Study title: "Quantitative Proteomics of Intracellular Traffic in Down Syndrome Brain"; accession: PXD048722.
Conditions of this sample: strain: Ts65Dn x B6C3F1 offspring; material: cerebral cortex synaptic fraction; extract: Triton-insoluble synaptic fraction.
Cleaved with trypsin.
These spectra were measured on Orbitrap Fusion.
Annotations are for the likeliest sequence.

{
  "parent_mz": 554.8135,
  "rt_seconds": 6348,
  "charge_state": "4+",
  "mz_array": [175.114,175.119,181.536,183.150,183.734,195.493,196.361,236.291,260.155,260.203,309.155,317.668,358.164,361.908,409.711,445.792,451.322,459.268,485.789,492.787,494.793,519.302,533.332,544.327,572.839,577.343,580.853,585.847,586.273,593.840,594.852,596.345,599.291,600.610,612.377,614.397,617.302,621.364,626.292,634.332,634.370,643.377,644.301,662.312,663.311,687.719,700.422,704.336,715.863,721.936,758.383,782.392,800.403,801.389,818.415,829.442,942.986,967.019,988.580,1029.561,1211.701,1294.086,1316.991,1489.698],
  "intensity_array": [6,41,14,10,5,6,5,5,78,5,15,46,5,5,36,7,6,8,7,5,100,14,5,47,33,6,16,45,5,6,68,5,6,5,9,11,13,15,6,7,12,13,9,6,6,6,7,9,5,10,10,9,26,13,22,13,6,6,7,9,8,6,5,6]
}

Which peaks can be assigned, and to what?
175.119 = y1 | 519.302 = y4 | 260.155 = y4++ | 634.332 = y5 | 317.668 = y5++ | 818.415 = y7 | 409.711 = y7++ | 988.580 = b6 | 494.793 = b6++ | 544.327 = b7++ | 594.852 = b8++ | 643.377 = b9++ | 617.302 = y5-NH3 | 309.155 = y5-NH3++ | 704.336 = y6-NH3 | 800.403 = y7-H2O | 801.389 = y7-NH3 | 614.397 = b3-NH3 | 485.789 = b6-H2O++ | 585.847 = b8-H2O++ | 634.370 = b9-H2O++ | 358.164 = internal IED | 644.301 = internal PSDSTR

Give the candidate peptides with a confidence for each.
(+304.21)-IGRIEDVTPIPSDSTRR (0.99)

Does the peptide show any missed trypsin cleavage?
The chain stayed uncut after R3 and R16, which makes 2.